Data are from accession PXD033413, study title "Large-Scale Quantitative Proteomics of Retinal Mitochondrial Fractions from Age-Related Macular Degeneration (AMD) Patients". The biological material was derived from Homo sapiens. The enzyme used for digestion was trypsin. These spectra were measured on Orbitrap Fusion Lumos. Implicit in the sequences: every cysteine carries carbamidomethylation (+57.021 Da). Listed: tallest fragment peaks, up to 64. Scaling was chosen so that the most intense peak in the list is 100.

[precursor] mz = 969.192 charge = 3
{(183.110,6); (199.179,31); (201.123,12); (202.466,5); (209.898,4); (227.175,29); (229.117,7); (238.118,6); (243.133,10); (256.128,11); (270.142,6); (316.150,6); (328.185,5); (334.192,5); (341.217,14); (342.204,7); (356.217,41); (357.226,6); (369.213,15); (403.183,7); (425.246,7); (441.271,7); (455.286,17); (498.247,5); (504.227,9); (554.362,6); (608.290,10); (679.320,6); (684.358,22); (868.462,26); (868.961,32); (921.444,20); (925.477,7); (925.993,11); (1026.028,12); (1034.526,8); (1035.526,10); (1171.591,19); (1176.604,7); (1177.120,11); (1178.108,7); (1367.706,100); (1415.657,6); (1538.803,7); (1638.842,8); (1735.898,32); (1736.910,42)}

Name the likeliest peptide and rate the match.
LLEVVTSISDIPTGIPVHLELASMTNR, 99%

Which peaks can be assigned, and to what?
183.11 -> int VT-H2O; 199.18 -> a2; 201.12 -> int VT; 227.18 -> b2; 229.12 -> int EV; 238.12 -> int PTG-H2O; 243.13 -> int LE; 256.13 -> int PTG; 316.15 -> int ISD; 328.19 -> int EVV; 342.20 -> int LEV; 356.22 -> b3; 369.21 -> int IPTG; 403.18 -> int SISD; 441.27 -> int LEVV; 455.29 -> b4; 504.23 -> y4-NH3; 554.36 -> b5; 608.29 -> y5; 679.32 -> y6; 684.36 -> y12 2+; 868.46 -> y16 2+; 868.96 -> y16 2+ 13C; 921.44 -> y8; 1026.03 -> y19 2+; 1034.53 -> y9; 1035.53 -> y9 13C; 1171.59 -> y10; 1176.60 -> y22 2+; 1367.71 -> y12; 1638.84 -> y15; 1735.90 -> y16; 1736.91 -> y16 13C

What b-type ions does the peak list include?
b2, b3, b4 and b5.